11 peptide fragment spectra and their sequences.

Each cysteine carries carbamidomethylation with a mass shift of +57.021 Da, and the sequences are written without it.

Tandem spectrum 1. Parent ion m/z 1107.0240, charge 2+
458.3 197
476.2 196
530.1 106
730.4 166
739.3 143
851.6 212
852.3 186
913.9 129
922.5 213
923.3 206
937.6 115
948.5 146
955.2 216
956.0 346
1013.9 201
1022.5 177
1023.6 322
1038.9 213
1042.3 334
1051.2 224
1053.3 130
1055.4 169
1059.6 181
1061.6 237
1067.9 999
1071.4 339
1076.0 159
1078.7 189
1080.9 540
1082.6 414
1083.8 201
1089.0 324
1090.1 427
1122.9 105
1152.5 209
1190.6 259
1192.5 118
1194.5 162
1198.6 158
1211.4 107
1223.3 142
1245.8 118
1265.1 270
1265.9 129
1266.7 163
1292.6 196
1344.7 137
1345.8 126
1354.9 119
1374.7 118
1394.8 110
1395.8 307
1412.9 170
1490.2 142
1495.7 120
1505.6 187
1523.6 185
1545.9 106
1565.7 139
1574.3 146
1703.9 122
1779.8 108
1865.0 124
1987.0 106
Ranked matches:
* VALDYEQELETANSSSSLEK - 90%
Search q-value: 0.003 | Measured neutral mass: 2212.033 Da | Order not fixed by the main ion series: V1-Q7, N13-S16, S17-K20
Peaks accounted for: 458.3 (y4-H2O), 476.2 (y4), 851.6 (y8), 922.5 (y9), 948.5 (b8), 1023.6 (y10), 1061.6 (b9), 1152.5 (y11), 1190.6 (b10), 1344.7 (b12-H2O), 1345.8 (b12-H2O isotope), 1394.8 (y13), 1545.9 (b14-H2O)

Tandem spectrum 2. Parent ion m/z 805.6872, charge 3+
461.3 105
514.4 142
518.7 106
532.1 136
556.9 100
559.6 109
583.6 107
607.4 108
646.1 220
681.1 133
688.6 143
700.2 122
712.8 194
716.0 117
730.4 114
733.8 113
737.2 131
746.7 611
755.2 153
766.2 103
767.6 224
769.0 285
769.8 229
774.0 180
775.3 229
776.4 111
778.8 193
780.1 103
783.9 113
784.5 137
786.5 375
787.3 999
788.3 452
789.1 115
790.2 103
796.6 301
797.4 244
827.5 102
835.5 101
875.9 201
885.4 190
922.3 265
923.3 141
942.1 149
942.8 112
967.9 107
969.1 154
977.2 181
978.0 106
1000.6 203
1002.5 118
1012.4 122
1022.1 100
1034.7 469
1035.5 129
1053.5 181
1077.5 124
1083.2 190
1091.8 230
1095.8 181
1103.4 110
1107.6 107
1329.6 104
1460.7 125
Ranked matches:
* ESRPFISEGEDLMM(ox)ENADNGR picked at isotope +2 - 95%
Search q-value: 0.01 | Measured neutral mass: 2414.040 Da (M+2 peak) | Order not fixed by the main ion series: E1-I6, S7-D11, N19-R21
Peaks accounted for: 461.3 (y4), 532.1 (y5), 583.6 (y10++), 646.1 (y6), 681.1 (b12++), 730.4 (b6), 746.7 (b13++), 775.3 (y7), 776.4 (y7 isotope), 922.3 (y8), 923.3 (y8 isotope), 977.2 (b17++), 1034.7 (b18++), 1053.5 (y9)

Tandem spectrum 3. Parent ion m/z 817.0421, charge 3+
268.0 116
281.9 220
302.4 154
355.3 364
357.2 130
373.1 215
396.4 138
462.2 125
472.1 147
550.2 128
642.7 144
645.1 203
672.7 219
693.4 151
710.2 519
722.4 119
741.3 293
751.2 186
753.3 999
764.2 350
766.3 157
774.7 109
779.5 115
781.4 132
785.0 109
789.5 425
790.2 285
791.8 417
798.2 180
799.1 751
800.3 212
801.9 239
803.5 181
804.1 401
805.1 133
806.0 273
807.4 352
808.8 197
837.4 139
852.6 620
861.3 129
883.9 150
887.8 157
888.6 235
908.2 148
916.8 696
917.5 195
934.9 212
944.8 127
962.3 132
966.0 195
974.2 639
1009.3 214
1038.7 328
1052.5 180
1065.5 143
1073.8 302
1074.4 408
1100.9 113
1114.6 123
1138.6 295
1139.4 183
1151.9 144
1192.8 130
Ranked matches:
* ATEAEN(deam)GATADQKPTEM(ox)DVDLPK picked at isotope +1 - 90%
Measured neutral mass: 2448.104 Da (M+1 peak) | Order not fixed by the main ion series: A1-T2, D11-P14, M17-V19, L21-P22
Peaks accounted for: 357.2 (y3), 373.1 (b4), 472.1 (y4), 645.1 (y11++ or b13++), 693.4 (b14++), 766.3 (y13++), 801.9 (y14++), 808.8 (b16++), 852.6 (y15++), 887.8 (y16++), 916.8 (y17++), 917.5 (b10), 962.3 (y8), 974.2 (y18++), 1038.7 (y19++), 1074.4 (y20++), 1138.6 (y21++), 1151.9 (b22++)

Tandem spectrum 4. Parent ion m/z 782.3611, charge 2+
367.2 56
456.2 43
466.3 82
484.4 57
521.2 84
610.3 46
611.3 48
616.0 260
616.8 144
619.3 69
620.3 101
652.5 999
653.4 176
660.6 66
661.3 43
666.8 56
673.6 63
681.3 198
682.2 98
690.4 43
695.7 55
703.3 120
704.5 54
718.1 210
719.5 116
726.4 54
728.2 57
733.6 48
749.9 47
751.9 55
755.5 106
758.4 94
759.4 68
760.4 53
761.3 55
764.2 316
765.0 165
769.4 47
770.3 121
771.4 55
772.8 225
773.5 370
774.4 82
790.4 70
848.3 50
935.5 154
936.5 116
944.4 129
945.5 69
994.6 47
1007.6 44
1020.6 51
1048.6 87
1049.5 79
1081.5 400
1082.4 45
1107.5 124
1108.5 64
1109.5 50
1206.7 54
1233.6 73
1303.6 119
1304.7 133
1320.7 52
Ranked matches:
* GAMPVYWNYNYGK picked at isotope +1 - 99%
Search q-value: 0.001 | Measured neutral mass: 1562.708 Da (M+1 peak) | Order not fixed by the main ion series: G1-A2, N8-N10, Y11-K13
Peaks accounted for: 367.2 (y3), 456.2 (b5), 619.3 (b6), 652.5 (y10++), 718.1 (y11++), 758.4 (y6), 772.8 (precursor-H2O++), 944.4 (y7), 945.5 (y7 isotope), 1107.5 (y8), 1108.5 (y8 isotope), 1206.7 (y9), 1303.6 (y10)

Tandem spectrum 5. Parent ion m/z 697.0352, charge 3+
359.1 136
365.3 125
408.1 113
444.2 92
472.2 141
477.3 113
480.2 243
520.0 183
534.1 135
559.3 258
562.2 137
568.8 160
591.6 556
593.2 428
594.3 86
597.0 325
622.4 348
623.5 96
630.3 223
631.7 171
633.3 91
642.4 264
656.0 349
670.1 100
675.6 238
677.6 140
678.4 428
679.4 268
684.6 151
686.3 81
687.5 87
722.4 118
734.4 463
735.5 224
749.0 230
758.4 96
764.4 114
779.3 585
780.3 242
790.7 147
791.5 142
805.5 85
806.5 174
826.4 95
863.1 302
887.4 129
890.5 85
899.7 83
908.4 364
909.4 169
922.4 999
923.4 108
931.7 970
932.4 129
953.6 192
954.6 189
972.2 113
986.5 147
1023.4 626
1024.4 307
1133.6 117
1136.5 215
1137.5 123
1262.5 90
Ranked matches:
* VKPLAILAM(ox)IDEGELDW(diox)K - 90%
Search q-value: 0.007 | Measured neutral mass: 2088.084 Da | Order not fixed by the main ion series: V1-K2, P3-L4, A5-I6, L7-A8
Peaks accounted for: 365.3 (y2), 477.3 (b9++), 480.2 (y3), 534.1 (b10++), 568.8 (y9++), 591.6 (b11++), 593.2 (y4), 594.3 (y4 isotope), 622.4 (b6), 623.5 (b6 isotope), 642.4 (y10++), 656.0 (b12++), 684.6 (b13++), 722.4 (y5), 734.4 (y12++), 749.0 (b14++), 779.3 (y6), 780.3 (y6 isotope), 805.5 (b15++), 806.5 (b8), 826.4 (y14++), 863.1 (b16++), 908.4 (y7), 909.4 (y7 isotope), 931.7 (y16++), 953.6 (b9), 972.2 (b17++), 1023.4 (y8), 1024.4 (y8 isotope), 1136.5 (y9), 1137.5 (y9 isotope)

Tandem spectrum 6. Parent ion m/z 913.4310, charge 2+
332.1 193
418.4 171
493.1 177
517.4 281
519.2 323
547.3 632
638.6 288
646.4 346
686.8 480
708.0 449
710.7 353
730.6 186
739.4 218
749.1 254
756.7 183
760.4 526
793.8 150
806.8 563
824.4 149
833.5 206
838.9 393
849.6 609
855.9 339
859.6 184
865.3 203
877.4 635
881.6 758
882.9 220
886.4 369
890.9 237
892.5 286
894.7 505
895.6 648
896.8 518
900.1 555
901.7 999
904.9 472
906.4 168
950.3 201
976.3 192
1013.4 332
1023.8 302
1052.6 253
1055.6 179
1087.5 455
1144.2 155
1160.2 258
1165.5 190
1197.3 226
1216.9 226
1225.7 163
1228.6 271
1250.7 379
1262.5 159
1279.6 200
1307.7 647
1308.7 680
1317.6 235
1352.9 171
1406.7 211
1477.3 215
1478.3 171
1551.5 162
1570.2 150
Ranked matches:
* SNM(ox)AVGYNNVNVEAATR - 99%
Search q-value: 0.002 | Measured neutral mass: 1824.847 Da | Order not fixed by the main ion series: S1-A4, N8-V10, E13-R17
Peaks accounted for: 332.1 (b3-NH3), 519.2 (b5), 547.3 (y5), 646.4 (y6), 739.4 (b7 or y14++), 760.4 (y7), 950.3 (b9-NH3), 1087.5 (y10), 1250.7 (y11), 1262.5 (b12-NH3), 1279.6 (b12), 1307.7 (y12), 1406.7 (y13)

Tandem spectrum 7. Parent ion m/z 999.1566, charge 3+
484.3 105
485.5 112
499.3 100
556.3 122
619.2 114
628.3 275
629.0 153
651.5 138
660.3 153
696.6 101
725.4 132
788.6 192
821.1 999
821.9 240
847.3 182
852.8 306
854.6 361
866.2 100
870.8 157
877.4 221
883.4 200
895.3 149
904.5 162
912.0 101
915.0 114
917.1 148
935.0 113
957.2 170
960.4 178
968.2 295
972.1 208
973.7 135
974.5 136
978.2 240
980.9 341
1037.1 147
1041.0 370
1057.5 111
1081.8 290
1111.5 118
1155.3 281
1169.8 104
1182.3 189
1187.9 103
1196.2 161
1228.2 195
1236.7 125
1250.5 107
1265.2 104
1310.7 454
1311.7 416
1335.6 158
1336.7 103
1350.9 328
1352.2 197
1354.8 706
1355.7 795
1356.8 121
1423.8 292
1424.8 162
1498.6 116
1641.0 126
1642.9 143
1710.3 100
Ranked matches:
* SYEHPLQEVTAVPQIDSQGQTYGATFK picked at isotope +1 - 90%
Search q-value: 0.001 | Measured neutral mass: 2994.448 Da (M+1 peak) | Order not fixed by the main ion series: S1-A11, P13-I15, S17-G19, Q20-T21, A24-T25, F26-K27
Peaks accounted for: 628.3 (b11++), 821.1 (y15++), 847.3 (b15++), 870.8 (y16++), 904.5 (b16++), 1041.0 (b19++), 1155.3 (b21++), 1182.3 (y22-H2O++), 1236.7 (b22++), 1265.2 (b23++), 1350.9 (b25++), 1354.8 (b12)

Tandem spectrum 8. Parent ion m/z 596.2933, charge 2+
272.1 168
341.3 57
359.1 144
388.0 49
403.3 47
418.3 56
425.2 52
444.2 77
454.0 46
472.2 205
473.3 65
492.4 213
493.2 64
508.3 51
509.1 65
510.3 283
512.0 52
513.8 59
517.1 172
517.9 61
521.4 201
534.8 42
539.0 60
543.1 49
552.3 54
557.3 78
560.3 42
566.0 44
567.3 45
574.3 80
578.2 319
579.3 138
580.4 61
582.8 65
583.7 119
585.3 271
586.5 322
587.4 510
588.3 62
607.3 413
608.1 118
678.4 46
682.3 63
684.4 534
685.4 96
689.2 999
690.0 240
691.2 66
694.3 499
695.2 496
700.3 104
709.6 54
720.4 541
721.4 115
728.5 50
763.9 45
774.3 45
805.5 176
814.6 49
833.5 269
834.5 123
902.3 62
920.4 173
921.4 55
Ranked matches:
* N(deam)GWLLDGYPR - 99%
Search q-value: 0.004 | Measured neutral mass: 1190.572 Da | Order not fixed by the main ion series: N1-G2, G7-Y8, P9-R10
Peaks accounted for: 272.1 (y2), 359.1 (b3), 418.3 (y3-NH3), 444.2 (a4), 472.2 (b4), 473.3 (b4 isotope), 492.4 (y4), 493.2 (y4 isotope), 510.3 (y8++), 557.3 (a5), 567.3 (b5-H2O), 585.3 (b5), 587.4 (precursor-H2O++), 607.3 (y5), 608.1 (y5 isotope), 682.3 (b6-H2O), 700.3 (b6), 720.4 (y6), 721.4 (y6 isotope), 833.5 (y7), 834.5 (y7 isotope), 902.3 (b8-H2O), 920.4 (b8), 921.4 (b8 isotope)

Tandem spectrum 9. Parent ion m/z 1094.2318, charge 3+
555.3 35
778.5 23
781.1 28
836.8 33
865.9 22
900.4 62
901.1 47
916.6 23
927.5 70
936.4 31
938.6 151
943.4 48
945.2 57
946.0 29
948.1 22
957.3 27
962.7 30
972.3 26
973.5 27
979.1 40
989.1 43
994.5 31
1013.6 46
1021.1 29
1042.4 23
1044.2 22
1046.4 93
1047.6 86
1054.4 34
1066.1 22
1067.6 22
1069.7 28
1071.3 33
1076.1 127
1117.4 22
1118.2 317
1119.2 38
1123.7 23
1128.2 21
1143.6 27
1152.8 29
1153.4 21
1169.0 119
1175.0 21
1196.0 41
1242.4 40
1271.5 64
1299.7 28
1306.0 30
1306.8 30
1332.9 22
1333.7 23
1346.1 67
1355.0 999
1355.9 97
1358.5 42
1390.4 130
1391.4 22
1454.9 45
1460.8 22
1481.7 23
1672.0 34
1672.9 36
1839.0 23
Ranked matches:
* AATEEAPAGFTPPQLKPDTPSPIFGGSTGGLLR - 90%
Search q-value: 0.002 | Measured neutral mass: 3279.674 Da | Order not fixed by the main ion series: A1-E4, A8-F10, Q14-L15, K16-T19, P20-S27, T28-R33
Peaks accounted for: 900.4 (y18++), 945.2 (b10), 1021.1 (y20++), 1046.4 (b11), 1069.7 (y21++), 1118.2 (y22++), 1143.6 (b12), 1169.0 (y23++), 1306.0 (y26++), 1332.9 (b27++), 1355.0 (y27++), 1358.5 (y14), 1390.4 (y28++), 1454.9 (y29++), 1481.7 (b15)

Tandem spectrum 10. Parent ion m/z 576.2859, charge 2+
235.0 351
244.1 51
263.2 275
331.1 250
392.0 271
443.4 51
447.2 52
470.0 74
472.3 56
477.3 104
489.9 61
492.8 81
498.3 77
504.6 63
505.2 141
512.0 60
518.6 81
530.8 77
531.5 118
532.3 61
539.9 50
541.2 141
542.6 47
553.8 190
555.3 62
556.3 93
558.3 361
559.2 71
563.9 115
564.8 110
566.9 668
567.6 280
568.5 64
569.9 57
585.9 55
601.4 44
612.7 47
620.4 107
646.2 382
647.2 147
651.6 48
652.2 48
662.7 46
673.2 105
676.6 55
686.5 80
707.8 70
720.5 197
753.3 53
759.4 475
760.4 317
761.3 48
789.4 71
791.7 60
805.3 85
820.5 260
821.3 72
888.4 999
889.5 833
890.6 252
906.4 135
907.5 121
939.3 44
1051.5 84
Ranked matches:
* VYELDAESPK picked at isotope +1 - 99%
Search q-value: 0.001 | Measured neutral mass: 1150.557 Da (M+1 peak) | Order not fixed by the main ion series: A6-E7, P9-K10
Peaks accounted for: 235.0 (a2), 244.1 (y2), 263.2 (b2), 331.1 (y3), 392.0 (b3), 477.3 (a4), 505.2 (b4), 531.5 (y5), 566.9 (precursor-H2O++), 620.4 (b5), 646.2 (y6), 647.2 (y6 isotope), 673.2 (b6-H2O), 759.4 (y7), 820.5 (b7), 821.3 (b7 isotope), 888.4 (y8), 1051.5 (y9)

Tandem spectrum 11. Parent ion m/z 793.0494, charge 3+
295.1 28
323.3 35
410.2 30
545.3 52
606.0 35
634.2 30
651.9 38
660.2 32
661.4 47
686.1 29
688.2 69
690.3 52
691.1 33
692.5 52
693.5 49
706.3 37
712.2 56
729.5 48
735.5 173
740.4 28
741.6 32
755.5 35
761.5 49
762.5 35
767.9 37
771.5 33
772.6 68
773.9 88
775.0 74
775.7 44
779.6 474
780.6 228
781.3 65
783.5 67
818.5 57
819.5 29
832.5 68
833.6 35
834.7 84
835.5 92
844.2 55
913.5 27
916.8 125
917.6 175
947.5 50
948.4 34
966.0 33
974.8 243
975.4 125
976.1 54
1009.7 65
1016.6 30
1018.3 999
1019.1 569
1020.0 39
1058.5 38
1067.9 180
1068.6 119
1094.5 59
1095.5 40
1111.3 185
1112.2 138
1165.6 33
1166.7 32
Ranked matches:
* GPSVSDFQPSAHAFDATDLSGLR picked at isotope +2 - 99%
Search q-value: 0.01 | Measured neutral mass: 2376.126 Da (M+2 peak) | Order not fixed by the main ion series: G1-P2, P9-A11, T17-D18, L19-R23
Peaks accounted for: 323.3 (b4-H2O), 545.3 (y5), 651.9 (y12++), 690.3 (b7), 761.5 (y7), 772.6 (b15++), 779.6 (y15++), 818.5 (b8), 819.5 (b8 isotope), 832.5 (y8), 833.6 (y8 isotope), 834.7 (y16-H2O++), 916.8 (y17++), 947.5 (y9), 948.4 (y9 isotope), 974.8 (y18++), 1018.3 (y19++), 1067.9 (y20++), 1094.5 (y10), 1095.5 (y10 isotope), 1111.3 (y21++), 1165.6 (y11)

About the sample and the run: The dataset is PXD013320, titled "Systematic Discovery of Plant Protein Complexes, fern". Biological source: Ceratopteris richardii. Frozen fronds powdered, extracted in Tris/NaCl/NP40 buffer, fractionated by SEC (BioSep SEC-s4000), SP3 bead digestion with trypsin, C18 desalting, Orbitrap Fusion data-dependent CID, 75 min gradient. The digest was prepared with trypsin. Instrument = Orbitrap Fusion. Fragment tolerance: 0.5 m/z.